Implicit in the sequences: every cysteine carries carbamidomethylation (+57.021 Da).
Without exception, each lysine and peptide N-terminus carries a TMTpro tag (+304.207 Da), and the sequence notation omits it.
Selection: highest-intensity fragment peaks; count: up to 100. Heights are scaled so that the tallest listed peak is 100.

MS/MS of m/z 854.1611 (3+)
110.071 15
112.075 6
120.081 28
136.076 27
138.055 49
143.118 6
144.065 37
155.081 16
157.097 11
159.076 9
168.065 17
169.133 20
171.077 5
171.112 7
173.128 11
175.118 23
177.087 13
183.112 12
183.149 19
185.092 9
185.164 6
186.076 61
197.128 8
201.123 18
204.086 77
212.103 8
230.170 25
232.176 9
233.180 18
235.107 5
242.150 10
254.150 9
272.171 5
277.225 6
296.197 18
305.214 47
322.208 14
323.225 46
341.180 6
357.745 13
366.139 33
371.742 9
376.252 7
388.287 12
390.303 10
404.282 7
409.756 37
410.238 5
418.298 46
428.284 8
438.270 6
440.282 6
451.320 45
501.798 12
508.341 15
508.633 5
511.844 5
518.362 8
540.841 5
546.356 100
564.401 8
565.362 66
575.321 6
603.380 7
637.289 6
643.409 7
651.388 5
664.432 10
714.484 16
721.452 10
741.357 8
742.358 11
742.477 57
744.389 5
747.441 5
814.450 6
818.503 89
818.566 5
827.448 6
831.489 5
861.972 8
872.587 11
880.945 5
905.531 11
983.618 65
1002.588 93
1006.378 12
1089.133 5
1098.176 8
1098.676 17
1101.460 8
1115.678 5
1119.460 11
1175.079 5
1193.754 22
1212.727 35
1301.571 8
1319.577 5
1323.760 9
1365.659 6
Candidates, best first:
  LQPVLQPLPS[Glycan:O-HexNAc1Hex1]PGVGGK | 90%
Modifications: O-linked sugar of composition HexNAc1Hex1 on S10 | Formula: C103[13C]14H196N22[15N]4O36 | Precursor error: -1.6 ppm | Share of listed intensity explained: 66% | Taxon: Homo sapiens | Neutral mass: 2559.461 Da | Order not shown by the fragments: L5-Q6
Fragment assignments: HexNAc fragment (138.055), HexNAc fragment (144.065), int(PG) (155.081), int(GV) (157.097), HexNAc-2H2O (168.065), int(PV-CO) (169.133), int(PS) (185.092), HexNAc-H2O (186.076), int(PV) (197.128), HexNAc (204.086), int(LQ) (242.150), int(PGV) (254.150), tag ion (305.214), int(SPGV) (341.180), HexHexNAc (366.139), a1+ (390.303), y6++ (409.756), b1+ (418.298), int(QPVL) (438.270), y1+ (451.320), y8++ (501.798), y2+ (508.341), a2+ (518.362), b2+ (546.356), y3+ (565.362), b3+ (643.409), y4+ (664.432), a4+ (714.484), y5+ (721.452), b4+ (742.477), y6+ (818.503), y7+ (905.531), b6+ (983.618), y8+ (1002.588), Y0++ (1098.176), Y0++ 13C (1098.676), y9+ (1115.678), b8+ (1193.754), y10+ (1212.727), y11-NH3+ (1323.760)

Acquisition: Organism: Homo sapiens. Enzymatic digestion was performed using trypsin. Instrument and fragmentation method: Orbitrap Exploris 480, HCD.